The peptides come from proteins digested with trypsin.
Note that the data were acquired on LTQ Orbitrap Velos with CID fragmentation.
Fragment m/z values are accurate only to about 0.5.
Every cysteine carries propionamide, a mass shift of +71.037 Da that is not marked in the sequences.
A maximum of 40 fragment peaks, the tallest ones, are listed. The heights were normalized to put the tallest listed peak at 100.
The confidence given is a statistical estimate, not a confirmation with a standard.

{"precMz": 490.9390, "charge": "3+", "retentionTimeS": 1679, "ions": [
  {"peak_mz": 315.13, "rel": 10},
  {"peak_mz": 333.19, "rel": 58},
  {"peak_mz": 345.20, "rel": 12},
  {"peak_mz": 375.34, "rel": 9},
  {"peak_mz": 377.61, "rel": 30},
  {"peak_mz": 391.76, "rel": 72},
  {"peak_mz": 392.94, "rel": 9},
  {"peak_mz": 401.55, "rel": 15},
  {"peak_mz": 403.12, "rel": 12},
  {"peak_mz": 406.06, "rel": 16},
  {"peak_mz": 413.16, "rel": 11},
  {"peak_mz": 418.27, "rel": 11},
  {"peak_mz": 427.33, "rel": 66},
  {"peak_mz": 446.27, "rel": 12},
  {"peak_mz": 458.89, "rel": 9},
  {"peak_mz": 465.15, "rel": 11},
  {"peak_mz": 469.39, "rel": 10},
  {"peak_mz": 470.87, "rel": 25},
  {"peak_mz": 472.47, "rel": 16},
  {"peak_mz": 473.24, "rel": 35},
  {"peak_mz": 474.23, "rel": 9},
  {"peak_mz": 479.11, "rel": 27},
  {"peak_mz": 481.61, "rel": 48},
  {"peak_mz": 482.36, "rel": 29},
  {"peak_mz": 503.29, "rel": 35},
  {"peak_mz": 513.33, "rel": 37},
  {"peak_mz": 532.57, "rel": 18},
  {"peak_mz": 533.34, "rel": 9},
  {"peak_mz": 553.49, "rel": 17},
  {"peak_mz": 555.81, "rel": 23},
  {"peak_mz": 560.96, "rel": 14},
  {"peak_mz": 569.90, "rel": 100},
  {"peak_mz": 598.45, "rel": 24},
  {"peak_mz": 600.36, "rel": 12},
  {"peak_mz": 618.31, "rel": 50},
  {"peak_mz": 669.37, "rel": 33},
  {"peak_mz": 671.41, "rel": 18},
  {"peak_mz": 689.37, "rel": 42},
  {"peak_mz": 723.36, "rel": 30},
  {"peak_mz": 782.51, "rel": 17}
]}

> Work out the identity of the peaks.
333.19 is y3+ +GTR; 446.27 is y4+ +I; 503.29 is y5+ +G; 618.31 is y6+ +D; 689.37 is y7+ +A; 345.20 is y7++; 669.37 is b6+; 782.51 is b7+ +I; 391.76 is b7++; 427.33 is b8++ +A; 513.33 is b10++ +DG; 569.90 is b11++ +I; 598.45 is b12++ +G; 315.13 is y3-H2O+; 418.27 is b8-H2O++; 560.96 is b11-H2O++

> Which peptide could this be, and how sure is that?
#1 VRQGEVIADGIGTR | 99%

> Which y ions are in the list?
y3, y4, y5, y6 and y7.

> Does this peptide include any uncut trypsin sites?
1 left uncut: after R2.